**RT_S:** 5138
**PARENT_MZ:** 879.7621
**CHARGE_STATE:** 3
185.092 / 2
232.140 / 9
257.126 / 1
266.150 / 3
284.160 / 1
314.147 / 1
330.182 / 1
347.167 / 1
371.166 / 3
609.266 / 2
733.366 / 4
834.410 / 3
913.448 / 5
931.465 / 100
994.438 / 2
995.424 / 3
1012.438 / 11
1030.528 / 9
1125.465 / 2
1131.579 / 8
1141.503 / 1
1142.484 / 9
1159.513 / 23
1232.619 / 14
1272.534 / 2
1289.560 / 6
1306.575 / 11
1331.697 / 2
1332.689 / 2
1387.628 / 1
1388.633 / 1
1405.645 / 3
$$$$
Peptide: ANAGPNTNGSQFFVTTVPTSWLDGR (confident, 99%)
Mods: none
Chemical formula: C116H173N33O38
Calculated mass: 2636.2619 Da
Precursor error: +1.0 ppm
Matched intensity: 94%
Backbone bonds with an ion: 13 of 24
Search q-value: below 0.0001
Protein match: Peptidyl-prolyl cis-trans isomerase (SMACR_01404, A0A8S8ZUD7)
Cleavage: one end was not made by the enzyme
Fragment ions: [(232.140, "y2"), (347.167, "y3"), (733.366, "y6"), (834.410, "y7"), (931.465, "y8"), (1030.528, "y9"), (1131.579, "y10"), (1232.619, "y11"), (1331.697, "y12"), (257.126, "b3"), (314.147, "b4"), (1012.438, "b11"), (1159.513, "b12"), (1306.575, "b13"), (1405.645, "b14"), (913.448, "y8-H2O"), (609.266, "b7-NH3"), (994.438, "b11-H2O"), (995.424, "b11-NH3"), (1141.503, "b12-H2O"), (1142.484, "b12-NH3"), (1289.560, "b13-NH3"), (1387.628, "b14-H2O"), (1388.633, "b14-NH3"), (1332.689, "y12 13C")]

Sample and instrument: Origin (species): Sordaria macrospora. Experimental condition: strain: R19027 (wild type); genotype: wild type; genome: PRJNA391581; material: mycelium; time: 7 days; medium: BMM liquid medium; method: trypsin digestion, pH 8. Digestion of the proteins employed trypsin.